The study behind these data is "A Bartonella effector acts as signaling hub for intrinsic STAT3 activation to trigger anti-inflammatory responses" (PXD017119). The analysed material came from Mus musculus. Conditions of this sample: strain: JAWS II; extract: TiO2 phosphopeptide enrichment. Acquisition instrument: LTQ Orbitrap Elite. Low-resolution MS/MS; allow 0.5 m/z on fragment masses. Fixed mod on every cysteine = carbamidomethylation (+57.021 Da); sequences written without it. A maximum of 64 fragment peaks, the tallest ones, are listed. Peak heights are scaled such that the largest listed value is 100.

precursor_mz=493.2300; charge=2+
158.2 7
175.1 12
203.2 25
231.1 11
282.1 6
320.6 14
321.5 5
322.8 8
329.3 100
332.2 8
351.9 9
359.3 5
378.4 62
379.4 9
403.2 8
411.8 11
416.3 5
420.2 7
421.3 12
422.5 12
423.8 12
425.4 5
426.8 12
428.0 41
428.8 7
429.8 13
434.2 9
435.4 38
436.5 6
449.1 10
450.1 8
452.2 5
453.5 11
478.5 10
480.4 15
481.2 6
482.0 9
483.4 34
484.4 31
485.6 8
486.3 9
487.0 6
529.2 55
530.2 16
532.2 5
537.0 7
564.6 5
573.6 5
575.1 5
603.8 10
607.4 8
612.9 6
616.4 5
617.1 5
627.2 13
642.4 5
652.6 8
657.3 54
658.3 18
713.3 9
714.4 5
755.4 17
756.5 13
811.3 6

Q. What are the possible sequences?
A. MVKGS[Phospho]IDR - 99%

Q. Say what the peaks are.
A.
175.1: y1
203.2: a2
231.1: b2
329.3: y6-H3PO4 2+
359.3: b3
378.4: y6 2+
403.2: y3
416.3: b4
428.0: y7 2+
529.2: y5-H3PO4
530.2: y5-H3PO4 13C
627.2: y5
657.3: y6-H3PO4
658.3: y6-H3PO4 13C
713.3: b7-H3PO4
714.4: b7-H3PO4 13C
755.4: y6
811.3: b7

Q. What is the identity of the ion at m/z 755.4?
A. m/z 755.4 represents y6, namely the last 6 residues (KGSIDR), charge 1+.